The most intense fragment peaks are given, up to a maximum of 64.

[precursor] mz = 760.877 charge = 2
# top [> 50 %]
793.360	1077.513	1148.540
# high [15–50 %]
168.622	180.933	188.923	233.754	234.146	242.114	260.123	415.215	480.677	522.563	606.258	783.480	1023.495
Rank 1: SATIAGNISTNAGGMR
Estimated confidence: 90%
Other candidates: n/a
Formula: C60H105N21O23S
Bond coverage: 4 of 15
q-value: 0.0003
From protein: FAD-binding oxidoreductase (CPZ25_002245, A0A4P9C684)
Position in protein: 141-156
Taxon: Eubacterium maltosivorans
Observed mass: 1519.739 Da
Order taken from the database: S1-T3, G6-I8, S9-R16
Assignments: 242.114 [b3-H2O]; 260.123 [b3]; 793.360 [y8]; 1077.513 [y11]; 1148.540 [y12]

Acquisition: Source organism: Eubacterium maltosivorans. Sample details: material: cells; medium: basal medium with 2.5 g/L peptone and 2.5 g/L yeast extract; treatment: carnitine; dose: 20 mM; time: late exponential phase. Proteins were proteolysed with trypsin. The spectra come from Orbitrap Exploris 480, and fragmentation was by HCD.